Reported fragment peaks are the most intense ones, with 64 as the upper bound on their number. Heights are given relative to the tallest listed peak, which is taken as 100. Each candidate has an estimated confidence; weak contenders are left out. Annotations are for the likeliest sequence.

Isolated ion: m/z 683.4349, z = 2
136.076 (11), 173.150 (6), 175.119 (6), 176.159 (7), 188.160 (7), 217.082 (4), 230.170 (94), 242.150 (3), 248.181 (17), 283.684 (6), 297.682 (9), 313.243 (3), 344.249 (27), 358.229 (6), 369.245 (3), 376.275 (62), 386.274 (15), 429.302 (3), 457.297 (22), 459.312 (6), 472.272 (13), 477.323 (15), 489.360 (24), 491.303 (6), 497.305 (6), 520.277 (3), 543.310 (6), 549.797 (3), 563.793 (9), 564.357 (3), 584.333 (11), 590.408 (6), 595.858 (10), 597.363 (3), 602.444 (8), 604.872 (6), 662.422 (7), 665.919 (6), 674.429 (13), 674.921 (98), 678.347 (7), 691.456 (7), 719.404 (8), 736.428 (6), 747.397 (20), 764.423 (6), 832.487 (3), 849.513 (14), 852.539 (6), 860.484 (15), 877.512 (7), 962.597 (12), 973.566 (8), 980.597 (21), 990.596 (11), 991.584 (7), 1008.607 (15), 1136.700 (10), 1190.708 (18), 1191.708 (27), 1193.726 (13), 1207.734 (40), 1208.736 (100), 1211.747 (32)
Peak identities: 136.076 = immonium Y, 230.170 = whole tag, 376.275 = y1, 386.274 = b1, 489.360 = y2, 497.305 = b3-NH3, 584.333 = b4-NH3, 602.444 = y3, 674.429 = precursor-H2O++, 674.921 = precursor-NH3++, 736.428 = a5, 747.397 = b5-NH3, 764.423 = b5, 849.513 = a6, 852.539 = y5, 860.484 = b6-NH3, 877.512 = b6, 962.597 = a7, 973.566 = b7-NH3, 980.597 = y7, 990.596 = b7
Sequence: [TMT6plex]-RGASYILK[TMT6plex] (98%)
Elemental formula: C57[13C]8H110N14[15N]2O15 | Calculated mass: 1364.8546 Da | Matched intensity: 47% | Bond coverage: 5 of 7 | Protein's organism: Homo sapiens | Order not fixed by the main ion series: G2-A3, S4-Y5

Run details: The analysed material came from Homo sapiens. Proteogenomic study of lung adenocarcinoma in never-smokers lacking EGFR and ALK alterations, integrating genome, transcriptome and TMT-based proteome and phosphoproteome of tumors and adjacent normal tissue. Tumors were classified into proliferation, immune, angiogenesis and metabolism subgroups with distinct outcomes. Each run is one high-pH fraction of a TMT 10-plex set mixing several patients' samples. Experimental condition: material: lung tissue; clinical group: never-smoker lung adenocarcinoma without EGFR or ALK alteration; extract: tryptic peptides, high-pH reversed-phase fraction, global proteome; fraction: 18. Cleaved with trypsin. The instrument was Q Exactive, and the fragmentation method was HCD.